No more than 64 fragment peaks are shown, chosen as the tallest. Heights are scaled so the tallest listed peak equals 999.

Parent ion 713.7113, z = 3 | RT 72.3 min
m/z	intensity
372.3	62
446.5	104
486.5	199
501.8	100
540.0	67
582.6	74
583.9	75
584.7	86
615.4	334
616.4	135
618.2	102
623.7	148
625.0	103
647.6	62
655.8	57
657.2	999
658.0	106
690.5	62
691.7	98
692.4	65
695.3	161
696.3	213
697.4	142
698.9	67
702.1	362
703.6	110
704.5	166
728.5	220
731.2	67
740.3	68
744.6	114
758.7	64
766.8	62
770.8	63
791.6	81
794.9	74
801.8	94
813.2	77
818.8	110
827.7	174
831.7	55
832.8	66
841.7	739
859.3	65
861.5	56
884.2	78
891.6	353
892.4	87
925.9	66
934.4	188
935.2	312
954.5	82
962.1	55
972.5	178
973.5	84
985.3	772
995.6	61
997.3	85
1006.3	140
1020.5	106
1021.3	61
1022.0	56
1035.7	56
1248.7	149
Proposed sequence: GITWGKDTLFEYLENPKK (99%)
Chemical formula: C100H151N23O29; Monoisotopic mass: 2138.1048 Da; Precursor mass error: +3.4 ppm; Explained intensity: 59%; Backbone bonds with an ion: 14 of 17; Precursor neutral mass: 2138.112 Da; Order not shown by the fragments: G1-I2, K6-D7, P16-K17
Matched peaks: y16^3 = 657.2; y16^2 = 985.3; y14^2 = 841.7; y7 = 891.6; y5 = 615.4; y6 = 728.5; y4 = 486.5; y15^2 = 934.4; b9 = 972.5; b14^2 = 827.7; b11 = 1248.7; y15^3 = 623.7; y5 iso1 = 616.4; y8 = 1020.5; y7^2 = 446.5; b11^2 = 625.0; y11^2 = 691.7; y7 iso1 = 892.4; y9^2 = 584.7; b17^2 = 997.3; b9 iso1 = 973.5; y13^2 = 813.2; b8 = 859.3; y3 = 372.3

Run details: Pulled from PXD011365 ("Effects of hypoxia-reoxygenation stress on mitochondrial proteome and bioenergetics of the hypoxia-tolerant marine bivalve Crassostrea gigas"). Sample origin: Magallana gigas. The sample: material: gill mitochondria. Digest: trypsin. The peptide ions were fragmented by CID. Fragment masses are of low resolution, good to about 0.5 m/z.